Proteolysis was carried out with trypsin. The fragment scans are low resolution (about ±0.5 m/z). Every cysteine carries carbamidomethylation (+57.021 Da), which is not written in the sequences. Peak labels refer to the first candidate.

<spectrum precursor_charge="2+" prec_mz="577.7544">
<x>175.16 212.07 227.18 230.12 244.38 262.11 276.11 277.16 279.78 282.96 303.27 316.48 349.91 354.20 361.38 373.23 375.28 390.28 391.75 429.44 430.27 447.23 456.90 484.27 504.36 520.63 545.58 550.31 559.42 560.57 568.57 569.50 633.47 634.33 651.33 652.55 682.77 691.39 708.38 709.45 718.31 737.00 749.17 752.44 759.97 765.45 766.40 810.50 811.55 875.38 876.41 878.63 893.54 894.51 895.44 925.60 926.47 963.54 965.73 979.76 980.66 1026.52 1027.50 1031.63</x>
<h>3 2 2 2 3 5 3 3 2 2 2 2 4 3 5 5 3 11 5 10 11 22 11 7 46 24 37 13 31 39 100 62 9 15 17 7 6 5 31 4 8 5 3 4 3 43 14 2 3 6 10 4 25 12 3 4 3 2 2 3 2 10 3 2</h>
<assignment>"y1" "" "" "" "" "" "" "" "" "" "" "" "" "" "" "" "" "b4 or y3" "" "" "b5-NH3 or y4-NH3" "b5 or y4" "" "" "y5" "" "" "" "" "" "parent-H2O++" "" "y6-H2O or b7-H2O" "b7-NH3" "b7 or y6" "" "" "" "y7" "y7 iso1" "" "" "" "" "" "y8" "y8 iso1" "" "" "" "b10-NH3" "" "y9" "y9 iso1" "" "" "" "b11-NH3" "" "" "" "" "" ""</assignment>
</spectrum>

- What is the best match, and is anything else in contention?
  GGM[+15.9949]QGGFGGQSR
How sure: near certain
Lower-ranked matches: none

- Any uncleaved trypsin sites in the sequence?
  No missed sites.

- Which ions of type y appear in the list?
  y1, y5, y7, y8 and y9.

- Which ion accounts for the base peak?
  m/z 568.57 is assigned as parent-H2O++, that is, the whole peptide after loss of water.